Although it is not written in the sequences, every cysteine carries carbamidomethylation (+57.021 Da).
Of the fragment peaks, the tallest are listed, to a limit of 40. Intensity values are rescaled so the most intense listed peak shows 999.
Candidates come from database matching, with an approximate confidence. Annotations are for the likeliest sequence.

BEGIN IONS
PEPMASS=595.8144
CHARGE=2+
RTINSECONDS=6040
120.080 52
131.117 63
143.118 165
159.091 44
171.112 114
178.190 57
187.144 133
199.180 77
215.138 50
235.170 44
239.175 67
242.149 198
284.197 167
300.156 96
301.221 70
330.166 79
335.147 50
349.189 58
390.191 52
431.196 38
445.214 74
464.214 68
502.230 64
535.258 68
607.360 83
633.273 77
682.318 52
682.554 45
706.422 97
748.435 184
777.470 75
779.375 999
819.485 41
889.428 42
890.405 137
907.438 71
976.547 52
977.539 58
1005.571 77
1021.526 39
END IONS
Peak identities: y3 +AMK = 349.189, y4 +D = 464.214, y5 +A = 535.258, y6 +F = 682.318, y7 +P = 779.375, y7++ = 390.191, y8 +Q = 907.438, b2 +GL = 171.112, b3 +L = 284.197, y8-H2O = 889.428, y8-NH3 = 890.405, y8-H2O++ = 445.214, a2 = 143.118, int LQ = 242.149, int PFADA = 502.230, int PFADAM = 633.273, Imm-F = 120.080
Best candidate: GLLQPFADAMK
Confidence: firm
Cleavages seen: 7 of 10; Source protein: NADH-ubiquinone oxidoreductase chain 1 (MT-ND1, P03886); Residues: 44-54; Termini: one end was not made by the enzyme; Residues the ladder does not order: G1-L2, A9-K11

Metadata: The sample material stems from Homo sapiens. Sample details: material: retinal pigment epithelium, organelle-enriched fraction; clinical group: early AMD (Minnesota Grading System stage 2). enzyme=trypsin. Acquisition instrument: Orbitrap Fusion Lumos.